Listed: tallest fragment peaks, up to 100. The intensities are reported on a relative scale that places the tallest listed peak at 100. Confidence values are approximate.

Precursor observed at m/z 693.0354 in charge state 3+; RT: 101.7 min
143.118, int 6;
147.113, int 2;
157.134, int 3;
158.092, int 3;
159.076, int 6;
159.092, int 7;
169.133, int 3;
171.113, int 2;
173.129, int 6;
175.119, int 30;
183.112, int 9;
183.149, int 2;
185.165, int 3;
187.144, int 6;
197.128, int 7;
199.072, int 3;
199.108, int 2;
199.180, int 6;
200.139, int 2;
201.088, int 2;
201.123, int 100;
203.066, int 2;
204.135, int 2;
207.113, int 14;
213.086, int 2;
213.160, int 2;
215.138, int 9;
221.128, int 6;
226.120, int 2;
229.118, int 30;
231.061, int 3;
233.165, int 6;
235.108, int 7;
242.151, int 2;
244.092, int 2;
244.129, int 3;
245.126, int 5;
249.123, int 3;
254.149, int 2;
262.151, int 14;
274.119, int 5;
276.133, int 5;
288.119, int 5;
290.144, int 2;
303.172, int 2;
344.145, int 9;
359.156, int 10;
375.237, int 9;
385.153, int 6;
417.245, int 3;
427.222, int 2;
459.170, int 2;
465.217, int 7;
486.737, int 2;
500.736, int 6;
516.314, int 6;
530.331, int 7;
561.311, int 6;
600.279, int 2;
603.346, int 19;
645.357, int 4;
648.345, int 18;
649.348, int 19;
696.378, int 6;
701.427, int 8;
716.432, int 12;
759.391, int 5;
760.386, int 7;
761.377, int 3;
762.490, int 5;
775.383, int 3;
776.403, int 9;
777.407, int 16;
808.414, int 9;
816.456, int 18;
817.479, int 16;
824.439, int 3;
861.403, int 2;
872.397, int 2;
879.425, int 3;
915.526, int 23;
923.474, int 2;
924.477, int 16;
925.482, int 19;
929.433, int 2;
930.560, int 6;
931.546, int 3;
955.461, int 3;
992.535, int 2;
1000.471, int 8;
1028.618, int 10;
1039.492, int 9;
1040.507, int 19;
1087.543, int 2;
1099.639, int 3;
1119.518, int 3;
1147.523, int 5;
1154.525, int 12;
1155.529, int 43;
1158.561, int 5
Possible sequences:
1. [+57.0215]-APFAAHGYGAFLTLSILDR | likely
Neutral mass: 2076.084 Da
Marked peaks: y1 (175.119) | y5 (603.346) | y7 (817.479) | y6 (716.432) | b10 (1000.471) | b9²⁺ (465.217) | y8 (930.560) | y4 (516.314) | b10²⁺ (500.736) | b11 (1147.523) | y1-NH3 (158.092) | b2 (226.120) | b9 (929.433) | b8 (872.397) | y2 (290.144)

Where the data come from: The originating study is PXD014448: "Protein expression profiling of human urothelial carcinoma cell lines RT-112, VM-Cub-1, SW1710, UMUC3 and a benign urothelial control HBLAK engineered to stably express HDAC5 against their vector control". Sample: Homo sapiens. Conditions of this sample: strain: UM-UC-3; material: cultured cells; genotype: empty vector control; health: urothelial carcinoma; medium: DMEM GlutaMAX with 10% fetal calf serum. Protease used: trypsin. Run on Q Exactive, fragmented with HCD.